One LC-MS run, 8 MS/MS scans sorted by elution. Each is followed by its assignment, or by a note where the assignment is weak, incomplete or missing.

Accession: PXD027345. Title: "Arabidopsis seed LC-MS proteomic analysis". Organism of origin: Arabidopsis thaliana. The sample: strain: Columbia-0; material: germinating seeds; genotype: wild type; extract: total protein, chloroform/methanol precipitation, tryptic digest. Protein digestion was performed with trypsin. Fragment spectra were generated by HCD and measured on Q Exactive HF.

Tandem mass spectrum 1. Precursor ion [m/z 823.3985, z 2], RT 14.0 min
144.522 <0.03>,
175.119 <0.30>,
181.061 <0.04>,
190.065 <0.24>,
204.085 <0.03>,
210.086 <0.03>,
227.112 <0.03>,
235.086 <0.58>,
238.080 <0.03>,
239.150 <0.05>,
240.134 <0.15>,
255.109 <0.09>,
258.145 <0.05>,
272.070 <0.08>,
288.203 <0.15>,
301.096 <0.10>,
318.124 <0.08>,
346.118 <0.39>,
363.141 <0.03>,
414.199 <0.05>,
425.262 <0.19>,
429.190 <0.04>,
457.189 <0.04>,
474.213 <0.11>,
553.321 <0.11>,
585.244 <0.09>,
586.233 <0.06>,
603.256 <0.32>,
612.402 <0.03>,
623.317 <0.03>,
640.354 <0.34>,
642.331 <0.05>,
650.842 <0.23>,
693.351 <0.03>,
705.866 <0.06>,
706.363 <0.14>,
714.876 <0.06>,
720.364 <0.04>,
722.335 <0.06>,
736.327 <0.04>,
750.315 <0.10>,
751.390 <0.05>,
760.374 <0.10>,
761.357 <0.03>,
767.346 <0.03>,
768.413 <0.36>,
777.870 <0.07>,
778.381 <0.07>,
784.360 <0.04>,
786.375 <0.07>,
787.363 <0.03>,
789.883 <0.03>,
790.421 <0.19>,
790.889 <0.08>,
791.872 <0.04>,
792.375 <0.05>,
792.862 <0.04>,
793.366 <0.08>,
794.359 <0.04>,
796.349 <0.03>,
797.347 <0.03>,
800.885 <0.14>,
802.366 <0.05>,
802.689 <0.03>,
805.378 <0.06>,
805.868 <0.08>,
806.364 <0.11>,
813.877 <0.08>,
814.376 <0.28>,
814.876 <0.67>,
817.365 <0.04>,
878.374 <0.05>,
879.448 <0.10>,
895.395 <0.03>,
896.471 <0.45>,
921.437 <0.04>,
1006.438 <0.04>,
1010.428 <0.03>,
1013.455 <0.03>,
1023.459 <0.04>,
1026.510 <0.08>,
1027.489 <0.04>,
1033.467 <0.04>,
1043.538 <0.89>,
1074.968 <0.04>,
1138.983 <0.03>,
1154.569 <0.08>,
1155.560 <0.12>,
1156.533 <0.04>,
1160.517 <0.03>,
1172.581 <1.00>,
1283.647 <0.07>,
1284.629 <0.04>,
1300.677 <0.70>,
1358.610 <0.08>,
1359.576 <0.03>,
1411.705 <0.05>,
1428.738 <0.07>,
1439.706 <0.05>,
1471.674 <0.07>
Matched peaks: 175.119 (y1+) | 190.065 (a1+) | 240.134 (internal KE-H2O) | 258.145 (internal KE) | 288.203 (y2+) | 318.124 (a2+) | 346.118 (b2+) | 425.262 (y3+) | 457.189 (b3-NH3+) | 474.213 (b3+) | 553.321 (y4+) | 585.244 (b4-H2O+) | 586.233 (b4-NH3+) | 603.256 (b4+) | 640.354 (y5+) | 642.331 (y10-NH3++) | 650.842 (y10++) | 705.866 (y11-H2O++) | 706.363 (y11-NH3++) | 714.876 (y11++) | 751.390 (y6-NH3+) | 768.413 (y6+) | 814.876 (p-NH3++) | 879.448 (y7-NH3+) | 896.471 (y7+) | 1006.438 (b7+) | 1026.510 (y8-NH3+) | 1043.538 (y8+) | 1154.569 (y9-H2O+) | 1155.560 (y9-NH3+) | 1172.581 (y9+) | 1283.647 (y10-NH3+) | 1300.677 (y10+) | 1411.705 (y11-NH3+) | 1428.738 (y11+) | 1471.674 (b11+)
Peptide: (cam)-C(cam)QKEFQQSQHLR, 90%
Modified residues: carbamidomethylation on the N-terminus and carbamidomethylation on C1
Calculated mass: 1644.7791 Da
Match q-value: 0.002
Precursor neutral mass: 1644.782 Da
Order not fixed by the main ion series: none

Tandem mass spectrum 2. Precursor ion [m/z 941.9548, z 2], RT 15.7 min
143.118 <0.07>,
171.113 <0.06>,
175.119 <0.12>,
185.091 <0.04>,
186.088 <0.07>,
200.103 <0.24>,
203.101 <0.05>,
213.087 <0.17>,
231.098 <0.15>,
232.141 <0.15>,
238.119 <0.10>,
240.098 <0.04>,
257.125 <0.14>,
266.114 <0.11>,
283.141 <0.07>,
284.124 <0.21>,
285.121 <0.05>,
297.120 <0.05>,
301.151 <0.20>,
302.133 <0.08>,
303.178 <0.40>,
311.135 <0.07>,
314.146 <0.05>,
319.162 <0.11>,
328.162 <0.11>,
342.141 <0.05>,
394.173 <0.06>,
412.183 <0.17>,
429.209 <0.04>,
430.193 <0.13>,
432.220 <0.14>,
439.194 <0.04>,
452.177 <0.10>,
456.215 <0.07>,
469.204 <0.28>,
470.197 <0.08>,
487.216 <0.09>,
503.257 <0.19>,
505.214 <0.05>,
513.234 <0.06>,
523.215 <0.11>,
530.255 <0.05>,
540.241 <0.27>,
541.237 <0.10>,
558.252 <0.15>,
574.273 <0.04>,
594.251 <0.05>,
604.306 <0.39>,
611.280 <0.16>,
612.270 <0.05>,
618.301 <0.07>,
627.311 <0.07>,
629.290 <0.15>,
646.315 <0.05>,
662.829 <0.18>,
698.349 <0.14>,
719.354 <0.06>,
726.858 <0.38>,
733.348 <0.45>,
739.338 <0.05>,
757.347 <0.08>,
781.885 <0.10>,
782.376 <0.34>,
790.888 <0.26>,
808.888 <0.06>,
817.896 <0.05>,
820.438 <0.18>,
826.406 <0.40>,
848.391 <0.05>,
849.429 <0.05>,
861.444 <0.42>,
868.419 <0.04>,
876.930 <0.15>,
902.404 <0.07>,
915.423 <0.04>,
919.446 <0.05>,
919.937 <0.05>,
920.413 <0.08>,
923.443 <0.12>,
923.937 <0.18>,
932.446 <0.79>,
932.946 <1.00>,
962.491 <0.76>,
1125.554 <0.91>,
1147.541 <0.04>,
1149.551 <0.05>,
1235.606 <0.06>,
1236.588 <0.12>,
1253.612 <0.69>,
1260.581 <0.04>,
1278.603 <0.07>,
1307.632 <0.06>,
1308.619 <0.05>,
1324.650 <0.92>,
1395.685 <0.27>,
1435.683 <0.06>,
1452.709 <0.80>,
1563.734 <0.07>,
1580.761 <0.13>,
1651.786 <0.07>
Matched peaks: 175.119 (y1+) | 186.088 (internal QG) | 200.103 (internal AQ) | 203.101 (a2+) | 213.087 (b2-H2O+) | 231.098 (b2+) | 232.141 (y2+) | 257.125 (internal AQG) | 283.141 (internal TAQ-H2O) | 284.124 (b3-H2O+) | 301.151 (internal TAQ) | 302.133 (b3+) | 303.178 (y3+) | 328.162 (internal AQGA) | 412.183 (b4-H2O+) | 430.193 (b4+) | 432.220 (y4+) | 469.204 (b5-H2O+) | 487.216 (b5+) | 503.257 (y5+) | 530.255 (a6+) | 540.241 (b6-H2O+) | 558.252 (b6+) | 604.306 (y6+) | 611.280 (b7-H2O+) | 618.301 (y11-H2O++) | 627.311 (y11++) | 629.290 (b7+) | 662.829 (y12++) | 698.349 (y13++) | 726.858 (y14++) | 733.348 (y7+) | 739.338 (b8-H2O+) | 757.347 (b8+) | 781.885 (y15-H2O++) | 782.376 (y15-NH3++) | 790.888 (y15++) | 817.896 (y16-NH3++) | 826.406 (y16++) | 861.444 (y8+) | 868.419 (y17-NH3++) | 876.930 (y17++) | 902.404 (b9-H2O+) | 920.413 (b9+) | 932.446 (p-H2O++) | 932.946 (p-NH3++) | 962.491 (y9+) | 1125.554 (y10+) | 1149.551 (b11+) | 1235.606 (y11-H2O+) | 1236.588 (y11-NH3+) | 1253.612 (y11+) | 1260.581 (b12-H2O+) | 1278.603 (b12+) | 1307.632 (y12-NH3+) | 1324.650 (y12+) | 1395.685 (y13+) | 1435.683 (y14-NH3+) | 1452.709 (y14+) | 1563.734 (y15-NH3+) | 1580.761 (y15+)
Peptide: ETAQGAAQYTKETAEAGR as its M+1 isotope, 99%
Modified residues: none
Calculated mass: 1880.8864 Da
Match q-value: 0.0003
Precursor neutral mass: 1881.895 Da (M+1 peak)
Order not fixed by the main ion series: none

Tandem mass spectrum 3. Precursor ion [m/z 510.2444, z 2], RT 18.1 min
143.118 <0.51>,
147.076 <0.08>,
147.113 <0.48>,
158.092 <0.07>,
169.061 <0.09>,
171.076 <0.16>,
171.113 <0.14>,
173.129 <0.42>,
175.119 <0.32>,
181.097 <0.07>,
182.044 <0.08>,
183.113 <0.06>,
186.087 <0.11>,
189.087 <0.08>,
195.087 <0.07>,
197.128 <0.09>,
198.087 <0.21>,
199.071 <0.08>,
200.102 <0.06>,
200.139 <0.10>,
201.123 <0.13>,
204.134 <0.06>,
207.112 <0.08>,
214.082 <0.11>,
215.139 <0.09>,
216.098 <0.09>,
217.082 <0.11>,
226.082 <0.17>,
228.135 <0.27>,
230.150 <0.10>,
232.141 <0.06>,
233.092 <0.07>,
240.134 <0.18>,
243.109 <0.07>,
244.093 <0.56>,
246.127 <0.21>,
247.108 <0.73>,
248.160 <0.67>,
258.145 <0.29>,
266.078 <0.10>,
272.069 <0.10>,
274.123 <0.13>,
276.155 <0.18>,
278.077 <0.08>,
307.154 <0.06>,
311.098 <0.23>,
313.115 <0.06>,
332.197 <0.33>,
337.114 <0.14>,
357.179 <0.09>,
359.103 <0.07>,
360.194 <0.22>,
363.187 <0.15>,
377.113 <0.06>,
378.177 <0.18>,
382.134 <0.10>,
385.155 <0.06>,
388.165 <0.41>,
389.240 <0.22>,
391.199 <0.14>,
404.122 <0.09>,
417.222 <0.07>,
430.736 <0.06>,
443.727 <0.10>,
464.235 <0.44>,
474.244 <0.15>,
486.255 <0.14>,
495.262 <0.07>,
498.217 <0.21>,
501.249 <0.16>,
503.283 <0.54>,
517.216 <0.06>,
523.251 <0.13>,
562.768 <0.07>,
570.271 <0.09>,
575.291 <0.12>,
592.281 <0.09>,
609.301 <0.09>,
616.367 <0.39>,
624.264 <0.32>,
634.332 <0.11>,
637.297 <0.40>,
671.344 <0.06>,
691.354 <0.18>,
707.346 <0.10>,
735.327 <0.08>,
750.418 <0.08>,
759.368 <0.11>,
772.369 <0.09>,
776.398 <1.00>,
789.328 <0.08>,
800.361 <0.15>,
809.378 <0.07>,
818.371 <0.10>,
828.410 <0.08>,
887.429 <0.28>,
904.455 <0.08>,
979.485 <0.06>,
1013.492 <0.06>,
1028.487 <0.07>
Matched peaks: 147.113 (y1+) | 216.098 (a2+) | 226.082 (b2-H2O+) | 244.093 (b2+) | 258.145 (y2-H2O+) | 276.155 (y2+) | 357.179 (internal NLE) | 388.165 (internal C(cam)IN) | 389.240 (y3+) | 404.122 (b3+) | 443.727 (y7-H2O++) | 486.255 (y4-NH3+) | 501.249 (internal C(cam)INL) | 503.283 (y4+) | 616.367 (y5+) | 759.368 (y6-NH3+) | 776.398 (y6+) | 887.429 (y7-NH3+) | 904.455 (y7+)
Peptide: N(deam)QC(cam)INLEK, 95%
Modified residues: deamidation on N1 and carbamidomethylation on C3
Calculated mass: 1018.4753 Da
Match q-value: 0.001
Precursor neutral mass: 1018.474 Da
Order not fixed by the main ion series: none

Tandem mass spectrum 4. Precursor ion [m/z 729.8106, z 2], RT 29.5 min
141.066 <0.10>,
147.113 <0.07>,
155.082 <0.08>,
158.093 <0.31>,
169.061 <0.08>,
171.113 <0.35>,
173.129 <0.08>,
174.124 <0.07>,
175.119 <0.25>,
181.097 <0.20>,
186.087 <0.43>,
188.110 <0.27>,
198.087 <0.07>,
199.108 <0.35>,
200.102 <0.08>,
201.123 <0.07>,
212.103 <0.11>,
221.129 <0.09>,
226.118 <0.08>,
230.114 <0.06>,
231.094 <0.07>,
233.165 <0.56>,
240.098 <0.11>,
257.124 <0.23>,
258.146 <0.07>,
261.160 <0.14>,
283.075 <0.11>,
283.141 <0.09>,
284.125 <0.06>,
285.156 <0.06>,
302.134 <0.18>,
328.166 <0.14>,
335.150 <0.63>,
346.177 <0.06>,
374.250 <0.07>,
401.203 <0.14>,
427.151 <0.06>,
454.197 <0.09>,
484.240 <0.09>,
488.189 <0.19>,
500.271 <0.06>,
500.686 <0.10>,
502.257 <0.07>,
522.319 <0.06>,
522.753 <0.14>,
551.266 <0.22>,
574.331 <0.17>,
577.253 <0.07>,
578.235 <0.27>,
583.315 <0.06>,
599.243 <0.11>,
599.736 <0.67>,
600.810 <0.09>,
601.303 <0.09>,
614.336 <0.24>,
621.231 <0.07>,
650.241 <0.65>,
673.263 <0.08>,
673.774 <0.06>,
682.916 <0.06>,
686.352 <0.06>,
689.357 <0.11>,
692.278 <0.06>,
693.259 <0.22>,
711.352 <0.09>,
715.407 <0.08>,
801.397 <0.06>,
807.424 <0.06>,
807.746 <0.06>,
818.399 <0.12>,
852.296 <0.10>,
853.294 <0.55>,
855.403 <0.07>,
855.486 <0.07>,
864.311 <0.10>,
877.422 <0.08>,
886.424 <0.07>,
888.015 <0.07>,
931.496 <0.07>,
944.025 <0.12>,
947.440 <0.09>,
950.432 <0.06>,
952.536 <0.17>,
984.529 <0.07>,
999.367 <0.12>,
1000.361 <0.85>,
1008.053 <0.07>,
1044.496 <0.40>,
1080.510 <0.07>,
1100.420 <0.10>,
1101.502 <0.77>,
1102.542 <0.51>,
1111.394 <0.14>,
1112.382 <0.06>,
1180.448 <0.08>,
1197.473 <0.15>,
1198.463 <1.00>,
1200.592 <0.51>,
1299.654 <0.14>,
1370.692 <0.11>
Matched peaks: 158.093 (y1-NH3+) | 175.119 (y1+) | 233.165 (a2+) | 261.160 (b2+) | 328.166 (internal FPT-H2O) | 335.150 (y2+) | 346.177 (internal FPT) | 427.151 (y6++) | 500.686 (y7++) | 578.235 (y4+) | 599.736 (y9++) | 621.231 (internal PTFC(cam)D) | 673.263 (y10++) | 693.259 (y5+) | 853.294 (y6+) | 1000.361 (y7+) | 1180.448 (y9-H2O+) | 1198.463 (y9+)
Peptide: IFPTFC(cam)DQN(deam)C(cam)R, 95% or IFPTFC(cam)DQ(deam)NC(cam)R, 5%
The peaks do not settle the modification site.
Modified residues: carbamidomethylation on C6, deamidation on N9 and carbamidomethylation on C10
Calculated mass: 1457.6068 Da
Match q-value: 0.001
Precursor neutral mass: 1457.607 Da
Order not fixed by the main ion series: P3-T4, Q8-N9

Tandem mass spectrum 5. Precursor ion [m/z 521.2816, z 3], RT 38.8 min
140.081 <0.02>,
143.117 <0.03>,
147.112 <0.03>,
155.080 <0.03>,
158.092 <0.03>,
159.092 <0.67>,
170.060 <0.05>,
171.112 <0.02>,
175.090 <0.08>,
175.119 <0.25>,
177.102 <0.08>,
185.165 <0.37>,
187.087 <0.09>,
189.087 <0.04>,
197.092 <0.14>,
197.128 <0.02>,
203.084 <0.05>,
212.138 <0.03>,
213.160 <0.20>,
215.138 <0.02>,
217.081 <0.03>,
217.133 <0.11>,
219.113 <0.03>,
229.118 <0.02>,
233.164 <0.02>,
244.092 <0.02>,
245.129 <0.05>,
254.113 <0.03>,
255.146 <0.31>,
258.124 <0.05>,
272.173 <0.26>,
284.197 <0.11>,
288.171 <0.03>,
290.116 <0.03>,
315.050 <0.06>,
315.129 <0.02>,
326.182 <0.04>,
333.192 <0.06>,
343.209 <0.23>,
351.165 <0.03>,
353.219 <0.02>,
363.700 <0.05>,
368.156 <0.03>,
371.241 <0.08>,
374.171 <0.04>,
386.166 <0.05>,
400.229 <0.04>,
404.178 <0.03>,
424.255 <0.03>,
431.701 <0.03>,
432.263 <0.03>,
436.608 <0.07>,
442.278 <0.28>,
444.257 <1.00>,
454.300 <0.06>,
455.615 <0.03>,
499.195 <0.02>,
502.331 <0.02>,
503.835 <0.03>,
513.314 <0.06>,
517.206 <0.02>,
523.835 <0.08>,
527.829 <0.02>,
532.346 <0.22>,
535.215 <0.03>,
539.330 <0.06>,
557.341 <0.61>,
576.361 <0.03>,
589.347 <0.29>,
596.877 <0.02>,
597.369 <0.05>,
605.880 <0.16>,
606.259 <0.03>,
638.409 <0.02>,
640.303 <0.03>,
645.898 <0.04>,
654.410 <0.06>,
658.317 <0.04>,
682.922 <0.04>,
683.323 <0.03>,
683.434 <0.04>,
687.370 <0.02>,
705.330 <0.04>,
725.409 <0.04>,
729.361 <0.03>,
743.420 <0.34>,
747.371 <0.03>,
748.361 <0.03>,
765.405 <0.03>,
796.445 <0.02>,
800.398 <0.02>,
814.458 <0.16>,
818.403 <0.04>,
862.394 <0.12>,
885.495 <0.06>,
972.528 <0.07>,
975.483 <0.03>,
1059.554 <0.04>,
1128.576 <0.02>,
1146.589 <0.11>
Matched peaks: 143.117 (internal VA-CO) | 158.092 (y1-NH3+) | 159.092 (imm(W)) | 171.112 (internal VA) | 175.090 (internal AM-CO) | 175.119 (y1+) | 185.165 (a2+) | 197.128 (internal LT-H2O) | 203.084 (internal AM) | 213.160 (b2+) | 215.138 (internal LT) | 255.146 (y2-NH3+) | 258.124 (internal AW) | 272.173 (y2+) | 284.197 (b3+) | 290.116 (internal AMS) | 326.182 (y3-NH3+) | 343.209 (y3+) | 363.700 (y6-NH3++) | 444.257 (y4+) | 539.330 (y5-H2O+) | 557.341 (y5+) | 725.409 (y6-H2O+) | 729.361 (b8-H2O+) | 743.420 (y6+) | 747.371 (b8+) | 796.445 (y7-H2O+) | 800.398 (b9-H2O+) | 814.458 (y7+) | 818.403 (b9+) | 885.495 (y8+) | 972.528 (y9+) | 1059.554 (y10+) | 1128.576 (y11-H2O+) | 1146.589 (y11+)
Peptide: IVAMSSSAAWLTAPR as its M+1 isotope, 99%
Modified residues: none
Calculated mass: 1559.8130 Da
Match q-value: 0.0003
Precursor neutral mass: 1560.823 Da (M+1 peak)
Order not fixed by the main ion series: I1-V2

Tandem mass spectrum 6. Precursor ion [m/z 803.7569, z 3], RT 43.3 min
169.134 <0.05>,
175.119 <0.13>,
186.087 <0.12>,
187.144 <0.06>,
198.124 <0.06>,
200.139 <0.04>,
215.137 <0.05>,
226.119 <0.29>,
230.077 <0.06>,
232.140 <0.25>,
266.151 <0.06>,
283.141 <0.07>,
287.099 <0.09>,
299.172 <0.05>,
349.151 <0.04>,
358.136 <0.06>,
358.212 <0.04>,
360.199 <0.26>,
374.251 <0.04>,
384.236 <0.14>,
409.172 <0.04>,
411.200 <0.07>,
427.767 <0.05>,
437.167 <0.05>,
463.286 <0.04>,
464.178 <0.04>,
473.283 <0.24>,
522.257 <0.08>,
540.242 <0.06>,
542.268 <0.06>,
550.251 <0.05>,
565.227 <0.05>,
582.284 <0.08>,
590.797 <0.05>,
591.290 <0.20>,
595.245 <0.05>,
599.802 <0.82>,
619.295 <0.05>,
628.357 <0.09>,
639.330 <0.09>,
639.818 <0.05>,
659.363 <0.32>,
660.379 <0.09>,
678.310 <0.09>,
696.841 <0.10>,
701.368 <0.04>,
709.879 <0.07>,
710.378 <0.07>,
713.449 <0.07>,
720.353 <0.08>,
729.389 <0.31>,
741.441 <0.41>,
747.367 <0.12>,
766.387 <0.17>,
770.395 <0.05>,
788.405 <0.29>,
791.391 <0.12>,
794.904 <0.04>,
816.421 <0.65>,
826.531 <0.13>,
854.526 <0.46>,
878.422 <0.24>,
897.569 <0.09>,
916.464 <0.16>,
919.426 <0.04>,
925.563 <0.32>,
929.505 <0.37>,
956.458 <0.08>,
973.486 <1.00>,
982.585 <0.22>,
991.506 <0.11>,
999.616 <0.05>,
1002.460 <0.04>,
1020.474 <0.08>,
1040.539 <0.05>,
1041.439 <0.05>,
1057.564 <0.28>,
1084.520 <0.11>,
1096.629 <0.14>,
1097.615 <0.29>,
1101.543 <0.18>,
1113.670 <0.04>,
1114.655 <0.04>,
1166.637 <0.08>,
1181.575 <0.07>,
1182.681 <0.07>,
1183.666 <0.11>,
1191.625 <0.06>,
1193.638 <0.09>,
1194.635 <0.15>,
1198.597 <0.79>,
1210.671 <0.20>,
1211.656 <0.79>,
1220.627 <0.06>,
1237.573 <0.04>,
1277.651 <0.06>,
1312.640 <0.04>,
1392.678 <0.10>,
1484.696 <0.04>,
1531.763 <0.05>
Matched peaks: 175.119 (y1+) | 186.087 (internal QG) | 198.124 (internal PQ-CO) | 200.139 (a2+) | 226.119 (internal PQ) | 230.077 (internal N(deam)N) | 232.140 (y2+) | 283.141 (internal PQG) | 287.099 (internal GN(deam)N) | 299.172 (internal LQG) | 358.136 (internal AGN(deam)N) | 358.212 (internal PFL) | 360.199 (y3+) | 384.236 (b3+) | 411.200 (internal PQGQ) | 427.767 (b7++) | 463.286 (b8++) | 473.283 (y4+) | 540.242 (internal PQGQE) | 542.268 (y9-H2O++) | 590.797 (y10-H2O++) | 591.290 (y10-NH3++) | 599.802 (y10++) | 628.357 (b5+) | 659.363 (y5+) | 709.879 (b13-H2O++) | 710.378 (b13-NH3++) | 713.449 (a6+) | 741.441 (b6+) | 770.395 (y6-H2O+) | 788.405 (y6+) | 826.531 (a7+) | 854.526 (b7+) | 897.569 (a8+) | 916.464 (y7+) | 925.563 (b8+) | 956.458 (y8-NH3+) | 973.486 (y8+) | 982.585 (b9+) | 1084.520 (y9-NH3+) | 1097.615 (b10+) | 1101.543 (y9+) | 1181.575 (y10-NH3+) | 1183.666 (a11+) | 1193.638 (b11-H2O+) | 1194.635 (b11-NH3+) | 1198.597 (y10+) | 1211.656 (b11+) | 1312.640 (y11+) | 1484.696 (y13+)
Peptide: NLRPFLIAGN(deam)NPQGQEWLQGR, 60% or NLRPFLIAGNNPQGQEWLQGR as its M+1 isotope, 20% or NLRPFLIAGNN(deam)PQGQEWLQGR, 15%
Precursor neutral mass: 2408.249 Da

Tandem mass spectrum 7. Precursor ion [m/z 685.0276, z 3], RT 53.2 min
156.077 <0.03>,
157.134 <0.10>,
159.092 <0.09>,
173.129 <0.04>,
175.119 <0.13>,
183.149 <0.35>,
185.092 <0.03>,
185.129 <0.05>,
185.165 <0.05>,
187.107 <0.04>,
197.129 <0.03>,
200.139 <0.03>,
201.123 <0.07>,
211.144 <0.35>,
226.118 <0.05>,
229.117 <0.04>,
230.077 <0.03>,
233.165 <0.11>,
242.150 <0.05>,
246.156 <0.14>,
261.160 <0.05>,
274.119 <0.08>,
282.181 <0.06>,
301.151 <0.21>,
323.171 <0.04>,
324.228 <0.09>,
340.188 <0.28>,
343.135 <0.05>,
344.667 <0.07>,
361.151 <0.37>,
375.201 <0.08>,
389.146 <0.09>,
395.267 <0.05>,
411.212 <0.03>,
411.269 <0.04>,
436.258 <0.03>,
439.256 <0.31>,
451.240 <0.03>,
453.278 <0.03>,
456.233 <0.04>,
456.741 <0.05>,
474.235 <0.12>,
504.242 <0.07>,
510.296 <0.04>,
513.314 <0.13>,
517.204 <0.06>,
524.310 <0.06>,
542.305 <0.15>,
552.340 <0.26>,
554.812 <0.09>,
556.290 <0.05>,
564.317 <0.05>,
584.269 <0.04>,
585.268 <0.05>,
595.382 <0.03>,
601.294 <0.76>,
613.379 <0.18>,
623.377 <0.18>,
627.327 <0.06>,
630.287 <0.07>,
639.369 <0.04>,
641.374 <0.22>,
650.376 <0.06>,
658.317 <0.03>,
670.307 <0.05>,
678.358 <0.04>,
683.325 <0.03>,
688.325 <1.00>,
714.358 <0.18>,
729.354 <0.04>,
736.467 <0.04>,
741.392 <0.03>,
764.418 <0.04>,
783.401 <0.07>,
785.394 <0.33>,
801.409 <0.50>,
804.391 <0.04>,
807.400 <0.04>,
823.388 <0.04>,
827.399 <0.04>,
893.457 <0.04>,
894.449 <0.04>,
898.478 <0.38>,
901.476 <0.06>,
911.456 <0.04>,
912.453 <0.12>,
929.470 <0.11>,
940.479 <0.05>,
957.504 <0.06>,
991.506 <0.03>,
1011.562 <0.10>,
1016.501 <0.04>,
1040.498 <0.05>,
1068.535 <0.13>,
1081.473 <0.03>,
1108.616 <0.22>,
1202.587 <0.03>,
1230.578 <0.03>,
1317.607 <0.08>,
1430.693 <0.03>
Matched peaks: 157.134 (a2+) | 175.119 (y1+) | 185.129 (b2+) | 246.156 (y2+) | 282.181 (b3+) | 301.151 (y5++) | 324.228 (internal LPL) | 340.188 (internal PLE) | 344.667 (y6++) | 375.201 (y3+) | 389.146 (internal SN(-nh3)GF) | 395.267 (b4+) | 439.256 (internal PLEV) | 456.233 (y8-H2O++) | 504.242 (y4+) | 524.310 (b5+) | 552.340 (internal PLEVI) | 584.269 (y5-NH3+) | 595.382 (a6+) | 601.294 (y5+) | 623.377 (b6+) | 639.369 (internal PLEVIS) | 688.325 (y6+) | 736.467 (b7+) | 783.401 (y7-H2O+) | 801.409 (y7+) | 911.456 (y8-H2O+) | 929.470 (y8+) | 1230.578 (y11+) | 1317.607 (y12+) | 1430.693 (y13+)
Peptide: ALPLEVISN(-nh3)GFQISPEEAR, 70%
Precursor neutral mass: 2052.061 Da

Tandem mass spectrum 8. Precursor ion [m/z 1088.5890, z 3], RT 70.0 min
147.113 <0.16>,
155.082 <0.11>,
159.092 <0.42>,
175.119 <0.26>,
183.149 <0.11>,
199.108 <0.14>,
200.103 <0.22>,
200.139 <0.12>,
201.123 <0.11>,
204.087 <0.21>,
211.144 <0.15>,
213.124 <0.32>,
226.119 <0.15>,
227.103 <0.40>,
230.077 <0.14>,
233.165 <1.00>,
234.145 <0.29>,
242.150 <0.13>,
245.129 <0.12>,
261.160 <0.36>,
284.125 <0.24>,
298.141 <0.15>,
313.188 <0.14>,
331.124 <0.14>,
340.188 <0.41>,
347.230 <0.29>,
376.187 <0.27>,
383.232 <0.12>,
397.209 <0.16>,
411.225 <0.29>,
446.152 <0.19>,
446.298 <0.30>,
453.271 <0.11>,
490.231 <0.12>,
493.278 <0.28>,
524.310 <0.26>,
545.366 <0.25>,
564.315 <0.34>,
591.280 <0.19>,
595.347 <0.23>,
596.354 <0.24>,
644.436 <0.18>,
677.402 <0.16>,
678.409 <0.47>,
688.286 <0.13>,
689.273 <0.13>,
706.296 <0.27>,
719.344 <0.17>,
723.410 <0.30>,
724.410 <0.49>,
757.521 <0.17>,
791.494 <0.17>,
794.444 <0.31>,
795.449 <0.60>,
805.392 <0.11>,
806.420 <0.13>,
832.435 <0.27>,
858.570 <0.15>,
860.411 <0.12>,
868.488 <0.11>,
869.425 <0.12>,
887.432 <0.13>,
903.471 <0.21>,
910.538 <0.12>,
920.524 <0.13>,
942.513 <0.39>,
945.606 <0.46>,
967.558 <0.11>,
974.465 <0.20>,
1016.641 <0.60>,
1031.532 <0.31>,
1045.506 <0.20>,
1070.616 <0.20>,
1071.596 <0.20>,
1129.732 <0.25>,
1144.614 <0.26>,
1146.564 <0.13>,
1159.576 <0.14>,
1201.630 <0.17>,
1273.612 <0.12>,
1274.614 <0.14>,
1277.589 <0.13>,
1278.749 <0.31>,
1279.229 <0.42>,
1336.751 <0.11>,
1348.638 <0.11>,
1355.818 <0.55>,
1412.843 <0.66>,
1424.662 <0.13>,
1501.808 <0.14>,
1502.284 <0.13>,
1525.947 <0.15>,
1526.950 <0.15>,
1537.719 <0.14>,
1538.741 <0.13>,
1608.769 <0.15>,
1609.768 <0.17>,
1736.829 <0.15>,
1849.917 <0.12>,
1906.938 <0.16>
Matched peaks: 147.113 (y1+) | 226.119 (internal PAG) | 233.165 (a2+) | 234.145 (y2+) | 242.150 (internal AGI) | 261.160 (b2+) | 284.125 (internal DPA) | 313.188 (internal QIA) | 331.124 (internal DNT) | 340.188 (internal PEL) | 347.230 (y3+) | 376.187 (b3+) | 397.209 (internal LGPE) | 411.225 (internal PELA) | 446.152 (internal DNTD) | 446.298 (y4+) | 490.231 (b4+) | 545.366 (y5+) | 591.280 (b5+) | 644.436 (y6+) | 678.409 (y13++) | 689.273 (b6-NH3+) | 757.521 (y7+) | 858.570 (y8+) | 860.411 (b16-NH3++) | 945.606 (y9+) | 1016.641 (y10+) | 1129.732 (y11+) | 1355.818 (y13+) | 1412.843 (y14+) | 1424.662 (b13+) | 1537.719 (b14+) | 1608.769 (b15+) | 1609.768 (b15+ 13C) | 1736.829 (b16+) | 1849.917 (b17+) | 1906.938 (b18+)
Peptide: FIDNTDPAGIDHQIAQLGPELASTLVVVISK as its M+2 isotope, 90% or FIDNTDPAGIDHQIAQ(deam)LGPELASTLVVVISK as its M+1 isotope, 5%
A deamidated peptide is hard to tell from a heavier isotope of the unmodified one.
Modified residues: none
Calculated mass: 3260.7293 Da
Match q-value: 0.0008
Precursor neutral mass: 3262.745 Da (M+2 peak)
Order not fixed by the main ion series: F1-I2, D6-Q13, P19-E20